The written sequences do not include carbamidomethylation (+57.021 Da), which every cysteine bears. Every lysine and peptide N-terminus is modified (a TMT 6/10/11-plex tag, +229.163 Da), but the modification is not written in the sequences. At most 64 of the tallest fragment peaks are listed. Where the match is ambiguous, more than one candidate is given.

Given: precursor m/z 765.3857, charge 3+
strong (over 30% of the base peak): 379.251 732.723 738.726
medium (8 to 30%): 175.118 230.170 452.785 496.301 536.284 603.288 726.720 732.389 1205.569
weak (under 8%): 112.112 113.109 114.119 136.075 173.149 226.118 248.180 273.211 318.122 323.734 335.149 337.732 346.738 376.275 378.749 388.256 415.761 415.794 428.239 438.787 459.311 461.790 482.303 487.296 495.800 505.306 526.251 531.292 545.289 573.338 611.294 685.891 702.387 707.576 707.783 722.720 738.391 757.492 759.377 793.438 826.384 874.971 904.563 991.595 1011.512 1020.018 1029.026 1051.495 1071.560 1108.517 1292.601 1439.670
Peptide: SKT(+79.97)FSPGPQSQYICR
Estimated probability: 65%
Alternatives: S(+79.97)KTFSPGPQSQYICR [30%]
Too few site-determining ions to place the modification firmly.
Interpreted peaks (top candidate): 732.72 -> prec-H3PO4+++, 379.25 -> b3-H3PO4++, 1205.57 -> y10, 496.30 -> b5-H3PO4++, 536.28 -> b5-H2O++, 603.29 -> y10++, 230.17 -> whole tag, 452.79 -> b4-H3PO4++, 175.12 -> y1, 826.38 -> y6, 1108.52 -> y9, 759.38 -> prec-H2O+++, 1292.60 -> y11, 1439.67 -> y12, 573.34 -> b7-H3PO4++, 1051.50 -> y8, 991.60 -> b5-H3PO4, 526.25 -> y8++, 337.73 -> b2++, 545.29 -> b5++, 318.12 -> y2-NH3, 428.24 -> b3++, 793.44 -> b11-H3PO4++, 611.29 -> y4, 335.15 -> y2, 136.08 -> Imm-Y, 685.89 -> b9-H3PO4++, 904.56 -> b4-H3PO4, 874.97 -> b12-H3PO4++, 226.12 -> int. PQ, 757.49 -> b3-H3PO4, 1071.56 -> b5-H2O

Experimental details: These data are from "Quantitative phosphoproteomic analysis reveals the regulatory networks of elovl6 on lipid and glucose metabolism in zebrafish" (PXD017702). Sample origin: Danio rerio. Recorded for this sample: material: liver; extract: IMAC phosphopeptide enrichment; tmt mix: wild type and elovl6 knockout livers. Protease used: trypsin. The measurements used Q Exactive Plus as the mass spectrometer and HCD for fragmentation.